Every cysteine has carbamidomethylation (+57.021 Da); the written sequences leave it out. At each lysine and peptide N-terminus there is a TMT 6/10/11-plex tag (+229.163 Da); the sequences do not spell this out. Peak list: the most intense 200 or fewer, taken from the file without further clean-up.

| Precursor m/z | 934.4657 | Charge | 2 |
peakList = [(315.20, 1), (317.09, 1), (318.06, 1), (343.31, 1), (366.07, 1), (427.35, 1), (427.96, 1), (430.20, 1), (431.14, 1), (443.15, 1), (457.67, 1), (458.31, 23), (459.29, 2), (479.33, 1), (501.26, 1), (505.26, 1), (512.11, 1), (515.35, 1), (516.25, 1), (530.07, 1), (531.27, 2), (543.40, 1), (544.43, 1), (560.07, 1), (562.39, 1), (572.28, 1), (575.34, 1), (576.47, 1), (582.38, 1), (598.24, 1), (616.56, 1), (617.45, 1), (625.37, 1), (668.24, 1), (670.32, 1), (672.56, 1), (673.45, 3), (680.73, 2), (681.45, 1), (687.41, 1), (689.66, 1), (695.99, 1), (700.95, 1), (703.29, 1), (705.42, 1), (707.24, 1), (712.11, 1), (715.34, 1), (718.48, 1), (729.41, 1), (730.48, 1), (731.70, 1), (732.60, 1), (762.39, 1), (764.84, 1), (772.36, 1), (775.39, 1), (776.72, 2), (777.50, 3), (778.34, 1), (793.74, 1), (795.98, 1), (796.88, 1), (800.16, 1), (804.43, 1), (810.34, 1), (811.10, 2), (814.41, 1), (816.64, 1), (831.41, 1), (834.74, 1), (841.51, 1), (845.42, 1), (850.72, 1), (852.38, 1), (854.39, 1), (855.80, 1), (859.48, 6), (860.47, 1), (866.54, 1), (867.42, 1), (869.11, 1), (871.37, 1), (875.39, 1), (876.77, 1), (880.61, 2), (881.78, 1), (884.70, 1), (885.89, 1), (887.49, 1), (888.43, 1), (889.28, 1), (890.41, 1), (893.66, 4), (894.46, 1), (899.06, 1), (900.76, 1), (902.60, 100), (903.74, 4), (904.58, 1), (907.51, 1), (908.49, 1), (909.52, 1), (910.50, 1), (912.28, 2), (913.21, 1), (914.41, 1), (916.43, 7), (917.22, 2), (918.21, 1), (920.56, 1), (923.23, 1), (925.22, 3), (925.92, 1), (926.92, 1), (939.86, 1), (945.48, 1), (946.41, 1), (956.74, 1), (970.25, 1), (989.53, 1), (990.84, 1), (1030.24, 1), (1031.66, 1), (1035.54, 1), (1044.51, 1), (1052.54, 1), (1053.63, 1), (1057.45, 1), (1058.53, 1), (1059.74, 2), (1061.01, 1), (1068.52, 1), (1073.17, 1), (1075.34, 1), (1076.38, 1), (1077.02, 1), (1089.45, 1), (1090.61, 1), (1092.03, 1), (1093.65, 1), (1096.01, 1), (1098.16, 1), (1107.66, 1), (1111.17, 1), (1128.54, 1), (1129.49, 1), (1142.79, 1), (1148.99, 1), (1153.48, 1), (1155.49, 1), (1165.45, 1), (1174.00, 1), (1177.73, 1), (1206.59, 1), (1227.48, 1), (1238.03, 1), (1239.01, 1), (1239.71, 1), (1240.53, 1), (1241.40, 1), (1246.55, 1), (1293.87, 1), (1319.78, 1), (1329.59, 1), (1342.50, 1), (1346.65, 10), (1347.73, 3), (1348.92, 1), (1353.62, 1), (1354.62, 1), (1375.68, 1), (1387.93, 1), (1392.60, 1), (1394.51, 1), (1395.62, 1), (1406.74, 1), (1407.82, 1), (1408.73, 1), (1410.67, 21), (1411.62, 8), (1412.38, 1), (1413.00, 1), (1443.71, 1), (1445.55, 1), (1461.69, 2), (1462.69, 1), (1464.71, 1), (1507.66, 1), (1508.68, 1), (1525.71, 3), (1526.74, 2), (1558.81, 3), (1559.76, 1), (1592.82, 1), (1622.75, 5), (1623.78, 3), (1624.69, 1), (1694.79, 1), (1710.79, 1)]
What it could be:
1. IN[+0.9840]GTVTENM[+15.9949]SLTDAR [more likely than not]
Observed mass: 1866.917 Da
Fragment ions: 458.31 = b2 | 459.29 = b2 isotope | 1410.67 = y13 | 1411.62 = y13 isotope | 1525.71 = y14 | 1526.74 = y14 isotope | 1622.75 = b13 | 1623.78 = b13 isotope

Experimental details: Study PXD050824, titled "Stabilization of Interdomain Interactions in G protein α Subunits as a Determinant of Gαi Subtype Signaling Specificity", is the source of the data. Biological source: Homo sapiens. Proteins were cut into peptides with trypsin. Acquisition details: instrument Orbitrap Fusion, fragmentation CID. Fragment tolerance: 0.5 m/z.